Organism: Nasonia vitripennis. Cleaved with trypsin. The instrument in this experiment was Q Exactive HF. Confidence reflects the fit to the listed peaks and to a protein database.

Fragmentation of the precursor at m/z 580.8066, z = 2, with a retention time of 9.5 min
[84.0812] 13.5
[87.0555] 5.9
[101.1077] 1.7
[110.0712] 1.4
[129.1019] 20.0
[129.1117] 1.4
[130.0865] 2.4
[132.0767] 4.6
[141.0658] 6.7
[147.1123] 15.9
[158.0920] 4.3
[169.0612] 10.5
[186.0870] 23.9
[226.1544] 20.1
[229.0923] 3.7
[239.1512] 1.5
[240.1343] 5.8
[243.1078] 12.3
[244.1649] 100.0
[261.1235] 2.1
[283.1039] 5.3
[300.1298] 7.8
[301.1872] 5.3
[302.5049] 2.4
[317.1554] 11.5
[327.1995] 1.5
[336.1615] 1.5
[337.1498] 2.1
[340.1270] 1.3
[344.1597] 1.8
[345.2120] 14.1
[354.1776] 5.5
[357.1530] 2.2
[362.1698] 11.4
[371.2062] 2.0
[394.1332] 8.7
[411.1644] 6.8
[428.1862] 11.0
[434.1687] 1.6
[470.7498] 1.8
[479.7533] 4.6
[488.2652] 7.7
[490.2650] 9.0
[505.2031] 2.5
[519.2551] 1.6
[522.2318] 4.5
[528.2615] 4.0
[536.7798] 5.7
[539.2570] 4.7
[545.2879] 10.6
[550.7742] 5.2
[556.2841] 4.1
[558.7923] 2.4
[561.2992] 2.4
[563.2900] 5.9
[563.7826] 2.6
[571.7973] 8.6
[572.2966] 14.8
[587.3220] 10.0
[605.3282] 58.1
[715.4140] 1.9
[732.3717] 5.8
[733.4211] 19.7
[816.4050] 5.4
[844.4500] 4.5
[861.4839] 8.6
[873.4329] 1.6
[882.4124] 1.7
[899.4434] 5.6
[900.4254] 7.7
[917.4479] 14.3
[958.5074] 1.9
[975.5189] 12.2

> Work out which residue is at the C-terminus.
K, lysine.

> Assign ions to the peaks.
y(1) +K = 147.11, y(2) +P = 244.16, y(3) +T = 345.21, y(5) +PY = 605.33, y(6) +K = 733.42, y(7) +Q = 861.48, y(8) +N = 975.52, y(8)²⁺ = 488.27, y(9)²⁺ +N = 545.29, b(2) +AN = 186.09, b(3) +N = 300.13, b(4) +Q = 428.19, b(5) +K = 556.28, b(7) +PY = 816.41, b(8) +T = 917.45, y(1)-H2O = 129.10, y(1)-NH3 = 130.09, y(2)-H2O = 226.15, y(3)-H2O = 327.20, y(4)-H2O = 490.27, y(5)-H2O = 587.32, y(6)-H2O = 715.41, y(7)-NH3 = 844.45, y(8)-NH3 = 958.51, y(8)-NH3²⁺ = 479.75, y(9)-NH3²⁺ = 536.78, b(2)-NH3 = 169.06, b(3)-NH3 = 283.10, b(4)-NH3 = 411.16, b(5)-NH3 = 539.26, b(8)-H2O = 899.44, b(8)-NH3 = 900.43, a(2) = 158.09, precursor-H2O²⁺ = 571.80, precursor-NH3²⁺ = 572.30, NN internal = 229.09, NQ internal = 243.11, PY internal = 261.12, PYT-H2O internal = 344.16, NNQ internal = 357.15, PYT internal = 362.17, NQK internal = 371.21, imm. K-NH3 = 84.08, imm. N = 87.06, imm. K = 101.11

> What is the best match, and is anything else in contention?
ANNQKPYTPK
Chance of being right: 0.99
Other contenders: nothing close

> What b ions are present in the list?
b2, b3, b4, b5, b7 and b8.

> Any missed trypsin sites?
There are none.

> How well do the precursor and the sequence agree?
The m/z calculates to 580.8066, so the error is +0.1 ppm.

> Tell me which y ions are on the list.
y1, y2, y3, y5, y6, y7, y8 and y9.